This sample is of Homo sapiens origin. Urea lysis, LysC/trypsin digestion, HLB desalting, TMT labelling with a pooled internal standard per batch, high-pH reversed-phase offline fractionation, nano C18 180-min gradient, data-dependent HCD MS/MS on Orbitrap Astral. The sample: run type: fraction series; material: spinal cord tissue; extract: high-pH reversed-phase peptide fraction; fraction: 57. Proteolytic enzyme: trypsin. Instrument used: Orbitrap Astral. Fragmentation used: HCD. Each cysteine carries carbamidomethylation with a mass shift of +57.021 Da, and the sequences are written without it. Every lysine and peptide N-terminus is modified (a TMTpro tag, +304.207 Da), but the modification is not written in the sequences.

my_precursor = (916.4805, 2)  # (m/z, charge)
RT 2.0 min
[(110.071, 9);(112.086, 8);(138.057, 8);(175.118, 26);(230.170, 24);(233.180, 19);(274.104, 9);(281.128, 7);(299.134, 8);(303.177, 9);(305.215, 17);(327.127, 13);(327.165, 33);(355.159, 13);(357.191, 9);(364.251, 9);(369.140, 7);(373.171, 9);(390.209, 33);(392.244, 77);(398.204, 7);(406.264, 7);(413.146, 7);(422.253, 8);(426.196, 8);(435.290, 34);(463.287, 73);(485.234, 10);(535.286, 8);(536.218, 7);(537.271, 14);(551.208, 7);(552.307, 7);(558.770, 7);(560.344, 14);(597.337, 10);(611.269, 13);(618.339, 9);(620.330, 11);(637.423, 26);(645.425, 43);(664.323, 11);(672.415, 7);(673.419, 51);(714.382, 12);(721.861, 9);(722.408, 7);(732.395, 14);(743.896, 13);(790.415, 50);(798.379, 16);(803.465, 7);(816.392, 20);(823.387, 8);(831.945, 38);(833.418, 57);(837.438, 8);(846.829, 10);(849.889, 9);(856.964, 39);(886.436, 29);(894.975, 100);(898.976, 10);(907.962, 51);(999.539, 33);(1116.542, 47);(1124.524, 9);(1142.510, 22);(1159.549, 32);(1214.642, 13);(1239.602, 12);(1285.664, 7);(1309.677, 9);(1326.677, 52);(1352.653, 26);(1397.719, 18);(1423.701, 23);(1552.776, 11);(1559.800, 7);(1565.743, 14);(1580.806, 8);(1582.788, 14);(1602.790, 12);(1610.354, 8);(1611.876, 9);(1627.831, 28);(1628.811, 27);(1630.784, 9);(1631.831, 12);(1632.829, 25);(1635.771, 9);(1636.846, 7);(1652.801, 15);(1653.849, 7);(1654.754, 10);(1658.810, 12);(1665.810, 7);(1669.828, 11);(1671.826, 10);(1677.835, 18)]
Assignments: 175.118: y1; 303.177: y3; 390.209: y4; 618.339: y6; 833.418: y8; 1159.549: y11; 392.244: b1; 463.287: b2; 560.344: b3; 673.419: b4; 999.539: b7; 1214.642: b9; 1285.664: b10; 816.392: y8-NH3; 1142.510: y11-NH3; 1352.653: y13-NH3; 1423.701: y14-NH3; 364.251: a1; 435.290: a2; 645.425: a4; 907.962: p-NH3²⁺; 327.127: internal PND; 112.086: imm. R-NH3; 305.215: intact tag
Possible sequences:
- SAPLPNDSQAR[Deamidated]SGAR	0.90
Formula: C69[13C]7H127N23[15N]2O27
Theoretical neutral mass: 1830.9509 Da
Precursor mass error: -2.4 ppm
Explained intensity: 38%
Source protein: Phosphatidylinositol 5-phosphate 4-kinase type-2 alpha (PIP4K2A, P48426)
Residues: 119-133
Protein's organism: Homo sapiens
Precursor neutral mass: 1830.946 Da